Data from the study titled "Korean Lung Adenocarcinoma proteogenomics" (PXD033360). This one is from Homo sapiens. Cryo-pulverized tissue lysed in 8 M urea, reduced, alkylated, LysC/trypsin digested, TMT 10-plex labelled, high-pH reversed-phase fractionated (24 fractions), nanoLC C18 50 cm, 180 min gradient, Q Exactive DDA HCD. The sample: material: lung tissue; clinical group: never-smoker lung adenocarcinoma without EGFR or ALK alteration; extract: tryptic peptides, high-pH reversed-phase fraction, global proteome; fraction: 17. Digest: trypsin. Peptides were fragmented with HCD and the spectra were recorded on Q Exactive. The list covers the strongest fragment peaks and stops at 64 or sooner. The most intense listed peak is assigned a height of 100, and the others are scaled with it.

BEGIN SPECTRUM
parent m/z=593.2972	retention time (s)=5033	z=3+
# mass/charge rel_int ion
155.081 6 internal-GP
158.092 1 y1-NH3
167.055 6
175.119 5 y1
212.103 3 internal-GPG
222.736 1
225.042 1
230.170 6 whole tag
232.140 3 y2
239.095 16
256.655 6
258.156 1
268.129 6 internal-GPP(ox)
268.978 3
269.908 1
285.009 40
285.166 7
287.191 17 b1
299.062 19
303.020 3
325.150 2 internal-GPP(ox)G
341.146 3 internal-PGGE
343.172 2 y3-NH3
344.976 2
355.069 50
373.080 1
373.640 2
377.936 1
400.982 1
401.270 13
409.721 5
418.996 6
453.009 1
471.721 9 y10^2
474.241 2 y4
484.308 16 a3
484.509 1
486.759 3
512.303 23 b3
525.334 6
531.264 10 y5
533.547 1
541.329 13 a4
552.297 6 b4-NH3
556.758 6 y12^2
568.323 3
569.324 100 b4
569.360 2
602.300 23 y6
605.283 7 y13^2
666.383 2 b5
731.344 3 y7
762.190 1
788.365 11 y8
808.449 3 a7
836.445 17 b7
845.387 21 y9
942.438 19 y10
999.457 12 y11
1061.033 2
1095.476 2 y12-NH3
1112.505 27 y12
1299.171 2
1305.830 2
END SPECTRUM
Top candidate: (tmt)-GPQGPP(ox)GPGGEAGNQGR
P(correct): 90%
Modifications: a TMT 6/10/11-plex tag on the N-terminus and oxidation on P6 | Molecular formula: C70[13C]4H117N24[15N]O26 | Theoretical neutral mass: 1776.8706 Da | Share of listed intensity explained: 65% | Bonds covered: 14 of 16 | Source protein: Collagen alpha-6(VI) chain (COL6A6, A6NMZ7) | Organism: Homo sapiens | Neutral mass: 1776.870 Da | Residues whose order the peaks leave open: P2-Q3, N14-Q15